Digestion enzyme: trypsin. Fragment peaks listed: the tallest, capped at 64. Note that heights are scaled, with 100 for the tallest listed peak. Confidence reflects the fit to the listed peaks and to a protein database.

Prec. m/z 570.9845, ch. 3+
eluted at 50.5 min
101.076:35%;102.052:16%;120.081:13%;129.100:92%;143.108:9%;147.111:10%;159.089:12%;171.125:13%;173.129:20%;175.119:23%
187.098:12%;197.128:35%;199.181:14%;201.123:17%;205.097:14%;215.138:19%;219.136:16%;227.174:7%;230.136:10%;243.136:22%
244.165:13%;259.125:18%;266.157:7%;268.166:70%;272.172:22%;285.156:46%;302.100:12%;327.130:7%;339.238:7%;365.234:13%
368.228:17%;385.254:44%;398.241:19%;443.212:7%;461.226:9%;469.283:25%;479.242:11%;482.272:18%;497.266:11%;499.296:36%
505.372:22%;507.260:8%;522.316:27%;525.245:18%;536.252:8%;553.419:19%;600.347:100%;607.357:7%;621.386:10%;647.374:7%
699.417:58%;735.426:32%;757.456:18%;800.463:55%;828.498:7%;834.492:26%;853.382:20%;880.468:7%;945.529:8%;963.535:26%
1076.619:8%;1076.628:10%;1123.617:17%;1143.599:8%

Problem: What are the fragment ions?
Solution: 175.119 y1 +R, 385.254 y3 +PL, 499.296 y4 +N, 600.347 y5 +T, 699.417 y6 +V, 800.463 y7 +T, 1143.599 y10 +DDL, 285.156 b3 +GVQ, 398.241 b4 +I, 368.228 y3-17, 482.272 y4-17, 302.100 int. ADD

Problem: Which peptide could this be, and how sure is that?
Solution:
  GVQIVADDLTVTNPLR (99%)

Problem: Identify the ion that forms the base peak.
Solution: At m/z 600.347: y5, corresponding to the last 5 residues (TNPLR), charge 1+.

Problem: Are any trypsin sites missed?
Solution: Missed cleavages: none.

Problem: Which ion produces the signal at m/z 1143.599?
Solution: The signal at m/z 1143.599 is annotated y10: the last 10 residues (DDLTVTNPLR), charge 1+.

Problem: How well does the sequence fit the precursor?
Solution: The error is +0.3 ppm relative to the theoretical m/z of 570.9843.